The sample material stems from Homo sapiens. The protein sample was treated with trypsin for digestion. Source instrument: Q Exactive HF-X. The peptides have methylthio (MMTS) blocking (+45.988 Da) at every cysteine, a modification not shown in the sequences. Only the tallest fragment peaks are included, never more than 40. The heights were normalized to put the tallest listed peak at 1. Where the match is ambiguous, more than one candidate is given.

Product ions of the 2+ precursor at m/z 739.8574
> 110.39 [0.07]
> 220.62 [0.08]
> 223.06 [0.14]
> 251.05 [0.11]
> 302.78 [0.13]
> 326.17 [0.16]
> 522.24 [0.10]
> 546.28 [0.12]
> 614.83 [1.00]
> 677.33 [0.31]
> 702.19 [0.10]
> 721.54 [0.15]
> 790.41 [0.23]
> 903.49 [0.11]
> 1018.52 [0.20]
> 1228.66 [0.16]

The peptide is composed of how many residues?
12 amino acid residues.

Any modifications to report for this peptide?
None to report.

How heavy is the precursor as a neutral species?
1477.700 Da, calculated as (m/z − 1.00728) × 2.

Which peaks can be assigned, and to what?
{"y4": 546.28, "y5 +M": 677.33, "y6 +L": 790.41, "y7 +L": 903.49, "y8 +D": 1018.52, "y10 +PL": 1228.66, "y10++": 614.83, "b2 +TC": 251.05, "a2": 223.06, "internal-PLD": 326.17}

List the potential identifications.
TCPLDLLMEEIR (confident)